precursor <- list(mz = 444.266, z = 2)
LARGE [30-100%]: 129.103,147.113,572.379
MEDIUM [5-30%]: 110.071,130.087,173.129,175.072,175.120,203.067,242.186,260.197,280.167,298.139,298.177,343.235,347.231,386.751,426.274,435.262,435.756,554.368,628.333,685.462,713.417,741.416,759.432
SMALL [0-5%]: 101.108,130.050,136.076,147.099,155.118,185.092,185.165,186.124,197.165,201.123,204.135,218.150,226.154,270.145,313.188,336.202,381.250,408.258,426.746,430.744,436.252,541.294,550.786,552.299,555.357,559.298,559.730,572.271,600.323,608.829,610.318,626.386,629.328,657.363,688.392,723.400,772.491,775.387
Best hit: DSLKPSLK 65%; alternatively DSIKPSLK 35%
Identified fragments, assuming the first:
immonium K 101.11
y1-H2O 129.10
y1-NH3 130.09
y1 147.11
int SL-CO 173.13
a2 175.07
int PS 185.09
int SL 201.12
b2 203.07
int KP 226.15
y2-H2O 242.19
y2 260.20
int PSL-H2O 280.17
b3-H2O 298.14
int PSL 298.18
int KPS 313.19
y6^2 343.24
y3 347.23
y7^2 386.75
y4-H2O 426.27
precursor-H2O^2 435.26
precursor-NH3^2 435.76
b5 541.29
y5-H2O 554.37
y5-NH3 555.36
y5 572.38
b6-H2O 610.32
b6 628.33
y6 685.46
a7 713.42
b7-H2O 723.40
b7 741.42
y7 772.49

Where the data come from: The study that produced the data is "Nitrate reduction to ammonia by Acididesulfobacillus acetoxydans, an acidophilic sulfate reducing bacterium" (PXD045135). The biological material was derived from Acididesulfobacillus acetoxydans. Conditions of this sample: strain: DSM 29876; material: cells; medium: anoxic basal medium with glycerol and yeast extract; time: mid-exponential phase; treatment: nitrate as electron acceptor (20 mM nitrate). The peptides result from digestion with trypsin. Instrument used: Orbitrap Exploris 480. Fragmentation used: HCD.